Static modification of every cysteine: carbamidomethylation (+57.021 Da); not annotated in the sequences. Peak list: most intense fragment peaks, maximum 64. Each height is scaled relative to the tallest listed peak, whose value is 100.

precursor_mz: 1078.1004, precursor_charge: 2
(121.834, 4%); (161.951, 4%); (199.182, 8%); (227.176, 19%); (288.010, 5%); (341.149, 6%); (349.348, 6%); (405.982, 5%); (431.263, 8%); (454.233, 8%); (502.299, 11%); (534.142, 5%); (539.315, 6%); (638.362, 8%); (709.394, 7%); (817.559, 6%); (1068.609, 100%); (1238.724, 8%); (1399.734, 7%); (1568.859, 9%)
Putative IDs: {"LLVGGFGLCGIPENLIAAVNK": "highly likely"}
Monoisotopic mass: 2154.1871 Da
Precursor mass error: -0.4 ppm
Matched intensity: 74%
Bond coverage: 6 of 20
Protein match: Succinyl-CoA:3-ketoacid-coenzyme A transferase (LOC113502260, A0A7E5WHC6)
Organism: Trichoplusia ni
Observed mass: 2154.186 Da
Identified fragments: 431.263 y4+, 502.299 y5+, 1068.609 y10+, 1238.724 y12+, 1568.859 y15+, 227.176 b2+, 199.182 a2+, 341.149 internal PEN, 454.233 internal IPEN

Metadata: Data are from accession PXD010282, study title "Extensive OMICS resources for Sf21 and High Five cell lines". Species listed for the study: Spodoptera frugiperda and Trichoplusia ni. Proteolytic enzyme: trypsin. The software merged each recognised isotope cluster into one peak at charge 1.